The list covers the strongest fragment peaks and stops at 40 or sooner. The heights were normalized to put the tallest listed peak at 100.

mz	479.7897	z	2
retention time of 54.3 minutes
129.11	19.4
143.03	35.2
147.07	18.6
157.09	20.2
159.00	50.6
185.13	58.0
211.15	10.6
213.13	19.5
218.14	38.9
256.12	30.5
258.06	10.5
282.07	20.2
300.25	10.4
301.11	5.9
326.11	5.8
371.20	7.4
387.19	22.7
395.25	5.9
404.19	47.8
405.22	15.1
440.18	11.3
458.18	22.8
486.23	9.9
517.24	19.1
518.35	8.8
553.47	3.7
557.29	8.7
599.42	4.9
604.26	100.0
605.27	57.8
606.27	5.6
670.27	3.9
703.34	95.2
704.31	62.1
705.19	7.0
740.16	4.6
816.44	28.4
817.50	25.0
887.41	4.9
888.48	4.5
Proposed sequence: AAIVSLWAK
Confidence: 0.99
Modified residues: none
Molecular formula: C46H75N11O11
Mass error: +0.1 ppm
Explained intensity: 57%
Backbone bonds with an ion: 8 of 8
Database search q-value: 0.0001
Stretches of unproven order: none
What each peak is: 604.26 is y5; 703.34 is y6; 159.00 is imm(W); 404.19 is y3; 218.14 is y2; 143.03 is b2; 256.12 is b3; 816.44 is y7; 387.19 is y3-17; 129.11 is y1-18; 517.24 is y4; 147.07 is y1; 405.22 is y3 iso1; 518.35 is y4 iso1; 887.41 is y8

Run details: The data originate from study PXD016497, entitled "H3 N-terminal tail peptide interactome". Source species: Xenopus laevis. The peptides result from digestion with trypsin. How were the spectra acquired? On Orbitrap Fusion, using HCD. Fragment tolerance: 0.5 m/z.